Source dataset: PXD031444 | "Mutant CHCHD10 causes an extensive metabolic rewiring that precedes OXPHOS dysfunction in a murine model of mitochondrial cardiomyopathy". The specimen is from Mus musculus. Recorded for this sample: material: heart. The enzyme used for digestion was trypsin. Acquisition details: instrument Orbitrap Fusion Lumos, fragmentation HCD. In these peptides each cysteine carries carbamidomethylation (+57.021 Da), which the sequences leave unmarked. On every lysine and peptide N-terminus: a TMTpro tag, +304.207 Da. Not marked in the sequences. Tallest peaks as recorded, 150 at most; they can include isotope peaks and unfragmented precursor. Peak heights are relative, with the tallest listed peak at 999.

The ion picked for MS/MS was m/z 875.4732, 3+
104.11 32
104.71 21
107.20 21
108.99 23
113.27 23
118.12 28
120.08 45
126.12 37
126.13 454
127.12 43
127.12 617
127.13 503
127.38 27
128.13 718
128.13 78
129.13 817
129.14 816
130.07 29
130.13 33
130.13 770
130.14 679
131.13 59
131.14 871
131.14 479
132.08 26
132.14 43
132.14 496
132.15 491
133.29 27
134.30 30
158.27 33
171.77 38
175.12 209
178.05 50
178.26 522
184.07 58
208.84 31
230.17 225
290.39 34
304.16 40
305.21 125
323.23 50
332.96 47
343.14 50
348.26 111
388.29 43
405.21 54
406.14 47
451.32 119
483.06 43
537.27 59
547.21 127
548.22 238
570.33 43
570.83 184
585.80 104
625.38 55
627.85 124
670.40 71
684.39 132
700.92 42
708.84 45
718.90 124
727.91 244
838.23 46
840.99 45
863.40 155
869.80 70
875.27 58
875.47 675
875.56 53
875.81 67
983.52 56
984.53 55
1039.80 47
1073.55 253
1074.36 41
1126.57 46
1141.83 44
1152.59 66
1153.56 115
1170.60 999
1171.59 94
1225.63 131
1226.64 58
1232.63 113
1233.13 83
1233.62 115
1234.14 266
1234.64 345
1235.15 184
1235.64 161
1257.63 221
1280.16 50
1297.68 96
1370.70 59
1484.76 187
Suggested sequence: SGGSKDNLSPPLGQCLTER (prob. 0.99)
Source protein: Prothrombin (F2, P19221)
Protein's organism: Mus musculus
Neutral mass: 2623.398 Da
Stretches of unproven order: S1-D6, P11-L12, G13-L16
Fragment ions:
- tag reporter, 126.12
- tag reporter, 126.13
- tag reporter, 127.12
- tag reporter, 127.12
- tag reporter, 127.13
- tag reporter, 128.13
- tag reporter, 128.13
- tag reporter, 129.13
- tag reporter, 129.14
- tag reporter, 130.13
- tag reporter, 130.13
- tag reporter, 130.14
- tag reporter, 131.13
- tag reporter, 131.14
- tag reporter, 131.14
- tag reporter, 132.14
- tag reporter, 132.14
- tag reporter, 132.15
- y1, 175.12
- y2, 304.16
- tag ion, 305.21
- y3, 405.21
- y9^2+, 537.27
- b6^2+, 570.83
- y10^2+, 585.80
- b7^2+, 627.85
- b8^2+, 684.39
- b9-H2O^2+, 718.90
- b9^2+, 727.91
- y7, 863.40
- parent-NH3^3+, 869.80
- parent^3+, 875.47
- parent^3+ isotope, 875.81
- y9, 1073.55
- y10-H2O, 1152.59
- y10-NH3, 1153.56
- y10, 1170.60
- y10 isotope, 1171.59
- b18^2+, 1225.63
- y11, 1257.63
- y12, 1370.70
- y13, 1484.76